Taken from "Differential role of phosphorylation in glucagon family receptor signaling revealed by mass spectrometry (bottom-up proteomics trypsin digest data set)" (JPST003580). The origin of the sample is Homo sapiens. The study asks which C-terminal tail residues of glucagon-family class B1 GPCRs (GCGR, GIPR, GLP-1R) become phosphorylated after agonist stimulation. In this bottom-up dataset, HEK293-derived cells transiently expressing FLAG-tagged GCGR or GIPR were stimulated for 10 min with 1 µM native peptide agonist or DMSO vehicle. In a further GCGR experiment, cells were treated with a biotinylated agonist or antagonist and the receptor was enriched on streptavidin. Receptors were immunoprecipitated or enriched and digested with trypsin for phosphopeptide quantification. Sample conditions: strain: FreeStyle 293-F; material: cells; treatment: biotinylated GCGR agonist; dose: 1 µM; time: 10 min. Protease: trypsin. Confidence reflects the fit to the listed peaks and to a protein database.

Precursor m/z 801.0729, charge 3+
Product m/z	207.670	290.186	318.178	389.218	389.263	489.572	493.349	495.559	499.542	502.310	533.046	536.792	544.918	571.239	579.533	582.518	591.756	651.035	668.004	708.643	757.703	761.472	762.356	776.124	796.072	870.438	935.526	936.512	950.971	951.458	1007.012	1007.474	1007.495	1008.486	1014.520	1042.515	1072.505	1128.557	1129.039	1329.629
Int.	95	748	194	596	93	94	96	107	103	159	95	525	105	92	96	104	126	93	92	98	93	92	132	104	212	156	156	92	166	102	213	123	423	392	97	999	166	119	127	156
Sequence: (+57.02)-FIALC(+57.02)HENSSLHGITFEQIK - 0.30
Ion assignments: a2+ at 290.186; b2+ at 318.178; b3+ at 389.218; b4+ at 502.310; y9++ at 536.792; b13++ at 762.356; y15++ at 870.438; y8+ at 935.526; y17++ at 1007.012; b17++ at 1007.474; y18++ at 1042.515; b11+ at 1329.629